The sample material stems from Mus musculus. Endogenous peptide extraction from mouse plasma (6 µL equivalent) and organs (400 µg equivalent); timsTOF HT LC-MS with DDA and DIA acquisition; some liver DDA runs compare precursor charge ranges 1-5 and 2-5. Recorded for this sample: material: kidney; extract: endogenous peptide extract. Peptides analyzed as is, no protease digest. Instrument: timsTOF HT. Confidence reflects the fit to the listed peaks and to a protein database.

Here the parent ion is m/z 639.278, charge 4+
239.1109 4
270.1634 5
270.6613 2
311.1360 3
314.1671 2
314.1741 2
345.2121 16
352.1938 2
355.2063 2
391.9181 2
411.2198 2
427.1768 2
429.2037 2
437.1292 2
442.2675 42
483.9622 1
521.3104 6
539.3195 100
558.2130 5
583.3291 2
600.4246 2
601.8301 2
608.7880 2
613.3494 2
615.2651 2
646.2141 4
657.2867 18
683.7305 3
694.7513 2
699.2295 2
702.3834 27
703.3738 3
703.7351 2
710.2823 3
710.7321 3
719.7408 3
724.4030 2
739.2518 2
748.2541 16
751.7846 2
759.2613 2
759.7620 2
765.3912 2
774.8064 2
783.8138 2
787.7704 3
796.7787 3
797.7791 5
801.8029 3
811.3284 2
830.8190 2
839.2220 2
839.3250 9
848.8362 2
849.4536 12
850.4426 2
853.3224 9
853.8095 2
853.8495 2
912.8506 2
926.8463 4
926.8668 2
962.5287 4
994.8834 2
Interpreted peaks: {"345.2121": "y3", "442.2675": "y4", "539.3195": "y5", "270.1634": "y5 2+", "702.3834": "y6", "849.4536": "y7", "962.5287": "y8", "926.8668": "b17 2+", "521.3104": "y5-H2O", "427.1768": "int THGM"}
Sequence: MEASTHGMM[+15.9949]VCEDGPIFYPPPTK (long shot); or MEASTHGM[+15.9949]MVCEDGPIFYPPPTK (long shot); or M[+15.9949]EASTHGMMVCEDGPIFYPPPTK (long shot)
These differ only in where the modification sits.
Observed mass: 2553.083 Da